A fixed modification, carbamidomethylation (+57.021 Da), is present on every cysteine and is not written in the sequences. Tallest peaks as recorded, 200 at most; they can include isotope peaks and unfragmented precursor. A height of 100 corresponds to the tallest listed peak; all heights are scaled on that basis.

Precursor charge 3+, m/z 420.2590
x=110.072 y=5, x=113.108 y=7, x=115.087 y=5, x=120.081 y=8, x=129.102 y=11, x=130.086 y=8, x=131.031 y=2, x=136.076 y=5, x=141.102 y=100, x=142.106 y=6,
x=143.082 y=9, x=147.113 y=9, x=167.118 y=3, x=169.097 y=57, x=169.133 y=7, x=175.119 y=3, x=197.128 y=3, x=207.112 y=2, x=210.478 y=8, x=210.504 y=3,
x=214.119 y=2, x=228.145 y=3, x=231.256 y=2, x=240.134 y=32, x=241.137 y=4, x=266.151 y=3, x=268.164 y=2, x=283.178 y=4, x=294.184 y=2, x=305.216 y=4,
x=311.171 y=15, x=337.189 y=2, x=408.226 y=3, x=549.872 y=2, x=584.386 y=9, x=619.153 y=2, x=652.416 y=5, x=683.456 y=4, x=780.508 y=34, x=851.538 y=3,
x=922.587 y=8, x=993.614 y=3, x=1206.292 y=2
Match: [Delta:H(2)C(2)]-AAPAAAPVARPLK [medium]
Precursor neutral mass: 1257.755 Da
Annotation: 147.11: y1 | 584.39: y5 | 683.46: y6 | 780.51: y7 | 851.54: y8 | 922.59: y9 | 993.61: y10 | 169.10: b2 | 266.15: b3 | 337.19: b4 | 408.23: b5 | 129.10: y1-H2O | 130.09: y1-NH3 | 141.10: a2 | 115.09: internal AA-CO | 143.08: internal AA | 169.13: internal PV-CO | 197.13: internal PV | 214.12: internal AAA | 228.15: internal AR | 240.13: internal APA | 268.16: internal APV | 311.17: internal APAA | 142.11: a2 iso1 | 241.14: internal APA iso1

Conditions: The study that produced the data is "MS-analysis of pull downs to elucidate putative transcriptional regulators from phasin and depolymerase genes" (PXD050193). Sample: Cupriavidus necator H16. Experimental condition: strain: Re2058/pCB113 (derived from H16); material: promoter pull-down eluate from crude protein extract; medium: mineral salts medium with canola oil and urea; treatment: promoter DNA pull-down. Proteins were digested with trypsin. Acquisition instrument: Q Exactive HF. Peaks come from MaxQuant's processed lists, in which most multiply charged fragments are given as 1+.